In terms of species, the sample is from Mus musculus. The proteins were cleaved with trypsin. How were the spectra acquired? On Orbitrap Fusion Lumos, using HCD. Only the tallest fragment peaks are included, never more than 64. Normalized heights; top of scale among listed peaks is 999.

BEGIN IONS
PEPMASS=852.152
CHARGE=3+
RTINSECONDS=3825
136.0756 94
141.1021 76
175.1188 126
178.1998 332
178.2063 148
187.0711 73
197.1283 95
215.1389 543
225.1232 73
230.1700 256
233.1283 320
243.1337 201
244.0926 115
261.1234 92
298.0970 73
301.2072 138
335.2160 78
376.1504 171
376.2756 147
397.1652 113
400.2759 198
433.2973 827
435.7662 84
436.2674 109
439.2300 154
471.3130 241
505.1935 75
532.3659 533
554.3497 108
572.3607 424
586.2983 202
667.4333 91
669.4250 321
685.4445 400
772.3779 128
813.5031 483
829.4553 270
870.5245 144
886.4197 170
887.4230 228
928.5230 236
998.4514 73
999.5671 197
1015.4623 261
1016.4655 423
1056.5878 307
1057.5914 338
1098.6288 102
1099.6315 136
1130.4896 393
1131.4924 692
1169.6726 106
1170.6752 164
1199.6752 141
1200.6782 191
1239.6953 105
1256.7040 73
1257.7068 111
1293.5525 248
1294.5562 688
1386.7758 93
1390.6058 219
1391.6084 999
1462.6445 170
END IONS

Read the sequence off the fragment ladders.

In neutral form, the 3+ precursor at m/z 852.152 has a mass of 2553.434 Da.

The y ions, taken from the C-terminus, build up from water plus a proton (19.018):
y1 376.2756: +357.2578 = K(+229.16)
y2 433.2973: +57.0217 = G
y3 532.3659: +99.0686 = V
y4 669.4250: +137.0591 = H
y5 829.4553: +160.0303 = C(+57.02)
y6 928.5230: +99.0677 = V
y8 1098.6288: +170.1058 = tentatively A + V, or G + L/I, order unknown
y9 1199.6752: +101.0464 = T
Step from the last y ion to MH+: 1354.77 = a gap (residues unknown)

b series, reading in from the N-terminus, initial value a proton (1.007):
b1 301.2072: +300.1999 = A with the terminal +229.16
b2 400.2759: +99.0687 = V
b3 471.3130: +71.0371 = A
b4 572.3607: +101.0477 = T
b5 685.4445: +113.0838 = L/I
b6 813.5031: +128.0586 = Q
b7 870.5245: +57.0214 = G
b8 999.5671: +129.0426 = E
b9 1056.5878: +57.0207 = G
b10 1169.6726: +113.0848 = L/I
b11 1256.7040: +87.0314 = S

From b 1256.7040, y 1199.6752 and the neutral mass: 99.07 = V

From these steps alone: (+229.16)-AVATLQGEGLSVT<170.1058>VC(+57.02)HVGK(+229.16). Mass does not tell L from I, so L stands for either.

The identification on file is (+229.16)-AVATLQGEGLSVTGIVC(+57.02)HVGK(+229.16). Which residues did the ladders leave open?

170.1058 = GI (calculated 170.106)
Whole peptide: calculated 2553.435 Da, measured 2553.434.

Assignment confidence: high
Matched peaks: 230.17 [intact tag] | 244.09 [GEG internal] | 301.21 [b1] | 335.22 [y4++] | 376.28 [y1] | 397.17 [VC(+57.02)H internal] | 400.28 [b2] | 433.30 [y2] | 471.31 [b3] | 532.37 [y3] | 554.35 [b4-H2O] | 572.36 [b4] | 667.43 [b5-H2O] | 669.43 [y4] | 685.44 [b5] | 813.50 [b6] | 829.46 [y5] | 870.52 [b7] | 928.52 [y6] | 999.57 [b8] | 1056.59 [b9] | 1057.59 [b9 iso1] | 1098.63 [y8] | 1099.63 [y8 iso1] | 1169.67 [b10] | 1199.68 [y9] | 1200.68 [y9 iso1] | 1256.70 [b11] | 1257.71 [b11 iso1]